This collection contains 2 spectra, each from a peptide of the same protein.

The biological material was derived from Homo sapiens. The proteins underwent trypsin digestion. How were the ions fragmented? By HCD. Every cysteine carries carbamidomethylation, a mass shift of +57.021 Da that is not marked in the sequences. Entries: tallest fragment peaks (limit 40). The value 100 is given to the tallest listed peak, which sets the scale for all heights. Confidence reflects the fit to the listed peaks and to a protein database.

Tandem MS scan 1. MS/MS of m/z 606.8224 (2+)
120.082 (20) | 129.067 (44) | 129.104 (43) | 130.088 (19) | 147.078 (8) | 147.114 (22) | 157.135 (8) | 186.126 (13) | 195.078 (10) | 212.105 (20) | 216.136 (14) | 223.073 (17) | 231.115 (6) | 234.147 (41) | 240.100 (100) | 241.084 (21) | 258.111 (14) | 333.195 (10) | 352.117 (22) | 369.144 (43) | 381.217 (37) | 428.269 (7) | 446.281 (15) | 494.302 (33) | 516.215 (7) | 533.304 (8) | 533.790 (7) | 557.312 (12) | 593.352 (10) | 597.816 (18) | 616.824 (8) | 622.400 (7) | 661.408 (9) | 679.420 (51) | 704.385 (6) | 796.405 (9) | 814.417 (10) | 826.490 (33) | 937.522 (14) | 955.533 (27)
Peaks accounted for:
F immonium 120.082
y(1)-18 129.104
y(1)-17 130.088
y(1) 147.114
internal-GK 186.126
y(2)-18 216.136
y(2) 234.147
b(2)-18 240.100
b(2)-17 241.084
b(2) 258.111
internal-FGK 333.195
b(3)-18 369.144
y(3) 381.217
internal-FGKL 446.281
y(4) 494.302
b(4)-18 516.215
y(9)-17(2+) 533.790
prec-18(2+) 597.816
y(5) 622.400
y(6)-18 661.408
y(6) 679.420
b(7)-18 814.417
y(7) 826.490
y(8)-18 937.522
y(8) 955.533
Peptide: EQEFGKLFSK
Probability correct: 99%

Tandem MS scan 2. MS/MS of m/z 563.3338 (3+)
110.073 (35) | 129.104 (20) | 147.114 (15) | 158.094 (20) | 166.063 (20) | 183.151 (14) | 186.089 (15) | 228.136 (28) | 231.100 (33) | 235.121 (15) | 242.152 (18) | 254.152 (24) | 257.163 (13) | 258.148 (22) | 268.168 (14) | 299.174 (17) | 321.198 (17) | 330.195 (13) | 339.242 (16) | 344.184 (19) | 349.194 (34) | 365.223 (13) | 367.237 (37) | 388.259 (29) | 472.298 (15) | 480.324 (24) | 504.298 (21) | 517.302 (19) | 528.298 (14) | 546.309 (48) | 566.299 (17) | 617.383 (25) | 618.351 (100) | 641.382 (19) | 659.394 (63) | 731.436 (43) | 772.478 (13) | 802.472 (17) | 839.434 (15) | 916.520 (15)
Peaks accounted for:
H immonium 110.073
y(1)-18 129.104
y(1) 147.114
internal-NA-28 158.094
internal-NA 186.089
internal-LN 228.136
internal-TE 231.100
internal-LQ 242.152
y(2)-18 257.163
y(2)-17 258.148
internal-PIG 268.168
internal-LNA 299.174
b(6)-18(2+) 321.198
internal-ITE 344.184
internal-PIGV 367.237
y(3) 388.259
internal-PIGVL 480.324
y(4) 517.302
b(5)-18 528.298
b(5) 546.309
y(5) 618.351
b(6)-18 641.382
b(6) 659.394
y(6) 731.436
b(7) 772.478
y(7) 802.472
y(8) 916.520
Peptide: [Acetyl]-HPIGVLLNAITELQK
Probability correct: 99%

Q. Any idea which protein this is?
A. Protein MEMO1 (MEMO1, Q9Y316).

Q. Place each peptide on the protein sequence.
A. EQEFGKLFSK (166-175), HPIGVLLNAITELQK (247-261).

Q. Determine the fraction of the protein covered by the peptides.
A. 25 of 297 residues (8%).